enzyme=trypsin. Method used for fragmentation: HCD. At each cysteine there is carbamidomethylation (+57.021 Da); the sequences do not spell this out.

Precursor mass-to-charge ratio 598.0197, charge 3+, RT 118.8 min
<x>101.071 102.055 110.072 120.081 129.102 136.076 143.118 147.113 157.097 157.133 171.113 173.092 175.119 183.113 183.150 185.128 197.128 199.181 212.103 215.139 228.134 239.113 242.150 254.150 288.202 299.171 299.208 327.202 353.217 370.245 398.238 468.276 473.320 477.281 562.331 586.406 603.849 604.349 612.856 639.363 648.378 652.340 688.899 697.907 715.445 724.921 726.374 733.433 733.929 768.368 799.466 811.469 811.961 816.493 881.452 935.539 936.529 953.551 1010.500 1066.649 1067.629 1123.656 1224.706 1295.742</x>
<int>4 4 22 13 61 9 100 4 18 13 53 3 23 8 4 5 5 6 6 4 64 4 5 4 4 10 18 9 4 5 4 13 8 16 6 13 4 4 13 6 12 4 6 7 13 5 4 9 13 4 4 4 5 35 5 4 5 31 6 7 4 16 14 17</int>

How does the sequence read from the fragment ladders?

The precursor ion (m/z 598.0197, charge 3+) has a neutral mass of 1791.037 Da.

y ladder from the C-terminus, baseline water + proton = 19.018:
y1 175.119: +156.101 = R
y2 288.202: +113.083 = L/I
y4 473.320: +185.118 = a gap, perhaps G + K
y5 586.406: +113.086 = L/I
y6 715.445: +129.039 = E
y7 816.493: +101.048 = T
y8 953.551: +137.058 = H
y10 1123.656: +170.105 = a gap, perhaps A + V, or G + L/I
y11 1224.706: +101.050 = T
y12 1295.742: +71.036 = A
Delta mass, final y ion to intact peptide (MH+): 496.30 = an open gap

We read the b series from the N-terminus, starting from a proton (1.007):
b2 171.113: +170.106 = a gap, perhaps A + V, or G + L/I
b3 228.134: +57.021 = G
b4 327.202: +99.068 = V
b5 398.238: +71.036 = A

From b 398.238, y 1295.742 and the neutral mass: 99.07 = V

Together the steps give (170.106 Da)GVAVAT(170.105 Da)HTEL(185.118 Da)LR, with each open stretch written as its mass. Any L could be I.

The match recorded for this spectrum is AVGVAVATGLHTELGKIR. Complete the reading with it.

170.106 = AV (calculated 170.106)
170.105 = GL (calculated 170.106)
185.118 = GK (calculated 185.116)
The peptide's calculated mass is 1791.037 Da.

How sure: high
Fragment matches: y1 (175.119), y2 (288.202), y4 (473.320), y5 (586.406), y6 (715.445), y7 (816.493), y8 (953.551), y8++ (477.281), y10 (1123.656), y10++ (562.331), y11 (1224.706), y11++ (612.856), y12 (1295.742), y12++ (648.378), y13++ (697.907), y14++ (733.433), y16++ (811.469), b2 (171.113), b3 (228.134), b4 (327.202), b5 (398.238), y7-NH3 (799.466), y8-H2O (935.539), y8-NH3 (936.529), y8-H2O++ (468.276), y11-H2O++ (603.849), y11-NH3++ (604.349), y12-H2O++ (639.363), y13-H2O++ (688.899), y14-NH3++ (724.921), a2 (143.118), a4 (299.208), a5 (370.245), internal-VG-CO (129.102), internal-VG (157.097), internal-AT (173.092), internal-HT (239.113), internal-AVA (242.150), imm(E) (102.055), imm(H) (110.072), y14++ isotope (733.929)